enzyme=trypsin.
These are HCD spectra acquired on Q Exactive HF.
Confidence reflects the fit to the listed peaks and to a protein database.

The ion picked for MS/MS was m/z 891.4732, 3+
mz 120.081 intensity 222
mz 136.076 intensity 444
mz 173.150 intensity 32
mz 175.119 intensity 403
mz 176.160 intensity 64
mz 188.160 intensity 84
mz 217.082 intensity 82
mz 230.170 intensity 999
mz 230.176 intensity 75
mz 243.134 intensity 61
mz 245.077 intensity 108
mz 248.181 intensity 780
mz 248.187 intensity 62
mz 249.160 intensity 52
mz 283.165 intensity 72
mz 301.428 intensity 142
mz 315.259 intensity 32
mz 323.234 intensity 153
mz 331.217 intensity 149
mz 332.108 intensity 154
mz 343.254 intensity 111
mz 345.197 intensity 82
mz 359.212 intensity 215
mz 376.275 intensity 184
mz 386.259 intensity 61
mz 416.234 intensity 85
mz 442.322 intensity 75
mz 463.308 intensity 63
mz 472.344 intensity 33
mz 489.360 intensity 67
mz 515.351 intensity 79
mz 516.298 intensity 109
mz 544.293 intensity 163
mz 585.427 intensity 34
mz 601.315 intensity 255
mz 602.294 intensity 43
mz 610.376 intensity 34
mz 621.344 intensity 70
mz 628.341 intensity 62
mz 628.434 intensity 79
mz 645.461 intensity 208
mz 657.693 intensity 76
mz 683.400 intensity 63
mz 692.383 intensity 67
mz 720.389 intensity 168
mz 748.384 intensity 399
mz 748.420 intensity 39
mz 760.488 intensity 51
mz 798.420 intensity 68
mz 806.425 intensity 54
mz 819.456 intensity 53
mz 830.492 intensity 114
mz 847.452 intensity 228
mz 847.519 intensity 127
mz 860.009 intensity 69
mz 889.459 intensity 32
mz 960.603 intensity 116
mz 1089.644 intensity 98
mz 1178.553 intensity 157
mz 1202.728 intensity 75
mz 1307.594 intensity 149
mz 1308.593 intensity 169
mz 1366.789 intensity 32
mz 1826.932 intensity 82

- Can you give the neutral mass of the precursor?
  In daltons, 2671.398, from (m/z − 1.00728) × 3.

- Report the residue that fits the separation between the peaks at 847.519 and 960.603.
  They sit 113.084 apart, and that matches leucine or isoleucine (L/I) (residue mass 113.084).

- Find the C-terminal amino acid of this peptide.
  Residue: arginine (R).

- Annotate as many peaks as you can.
  y(1)	175.119
y(3)	645.461
y(3)++	323.234
y(4)	760.488
y(5)	847.519
y(6)	960.603
y(7)	1089.644
y(8)	1202.728
y(9)++	683.400
b(1)	359.212
b(2)	416.234
b(3)	544.293
b(4)	601.315
b(5)	748.384
b(6)	847.452
b(9)	1178.553
b(10)	1307.594
y(2)-NH3	515.351
y(3)-NH3	628.434
y(5)-NH3	830.492
a(1)	331.217
a(3)	516.298
a(5)	720.389
a(6)	819.456
internal-SE	217.082
internal-LE	243.134
internal-ED	245.077
internal-SED	332.108
imm(F)	120.081
imm(Y)	136.076
whole tag	230.170
b(10) isotope	1308.593

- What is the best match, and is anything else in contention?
  [TMT6plex]-EGQGFVSEDEYLEISDIK[TMT6plex]R (90%)

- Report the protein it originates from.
  Opioid binding protein/cell adhesion molecule-like (Opcml, G5E8G3), residues 176 to 194.